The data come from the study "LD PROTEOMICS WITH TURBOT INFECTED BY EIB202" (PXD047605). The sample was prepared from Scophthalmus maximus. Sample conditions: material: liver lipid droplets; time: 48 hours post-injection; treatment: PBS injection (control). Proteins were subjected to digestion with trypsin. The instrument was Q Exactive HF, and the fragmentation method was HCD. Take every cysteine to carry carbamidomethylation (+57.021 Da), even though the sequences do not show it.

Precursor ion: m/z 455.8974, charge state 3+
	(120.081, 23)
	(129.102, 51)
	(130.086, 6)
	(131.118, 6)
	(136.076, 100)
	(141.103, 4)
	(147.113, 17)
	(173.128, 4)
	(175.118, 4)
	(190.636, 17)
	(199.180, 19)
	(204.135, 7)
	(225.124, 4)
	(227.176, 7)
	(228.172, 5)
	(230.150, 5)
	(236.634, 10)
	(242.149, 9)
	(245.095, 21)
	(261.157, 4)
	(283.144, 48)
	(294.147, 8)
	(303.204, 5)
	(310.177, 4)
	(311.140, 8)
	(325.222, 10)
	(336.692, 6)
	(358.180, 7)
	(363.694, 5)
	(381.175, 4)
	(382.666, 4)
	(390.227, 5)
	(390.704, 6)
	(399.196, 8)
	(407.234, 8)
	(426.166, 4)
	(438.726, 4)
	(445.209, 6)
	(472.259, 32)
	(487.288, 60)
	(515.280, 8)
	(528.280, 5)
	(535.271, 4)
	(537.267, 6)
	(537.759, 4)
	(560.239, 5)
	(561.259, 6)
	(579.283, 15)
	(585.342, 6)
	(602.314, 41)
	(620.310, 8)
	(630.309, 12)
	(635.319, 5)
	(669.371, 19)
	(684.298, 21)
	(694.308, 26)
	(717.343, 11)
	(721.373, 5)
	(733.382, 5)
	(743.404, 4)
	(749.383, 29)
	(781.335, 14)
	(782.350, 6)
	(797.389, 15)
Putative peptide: KVPM(ox)LSDGDLM(ox)K (0.99)
Modified residues: oxidation on M4 and oxidation on M11
Chemical formula: C57H100N14O20S2
Calculated monoisotopic mass: 1364.6680 Da
Precursor error: +1.8 ppm
Explained intensity: 32%
Backbone bonds with an ion: 9 of 11
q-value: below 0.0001
Source protein: Dehydrogenase/reductase 9 (DHRS9, A0A2U9AVC4)
Taxon: Scophthalmus maximus
Neutral mass: 1364.670 Da
Residues the ladder does not order: K1-V2, G8-D9
Fragment annotation:
147.113	y1
294.147	y2
407.234	y3
579.283	y5
694.308	y6
781.335	y7
228.172	b2
325.222	b3
472.259	b4
236.634	b4++
585.342	b5
336.692	b6++
129.102	y1-H2O
130.086	y1-NH3
230.150	y2-CH4SO
515.280	y5-CH4SO
630.309	y6-CH4SO
717.343	y7-CH4SO
382.666	y7-NH3++
358.180	int PM(ox)L
445.209	int PM(ox)LS
560.239	int PM(ox)LSD
Probably co-isolated: YFDPSVGK (2+, m/z 456.73): y2 204.135, y3 303.204, b2 311.140, b3 426.166, y5 487.288, y6 602.314, y7 749.383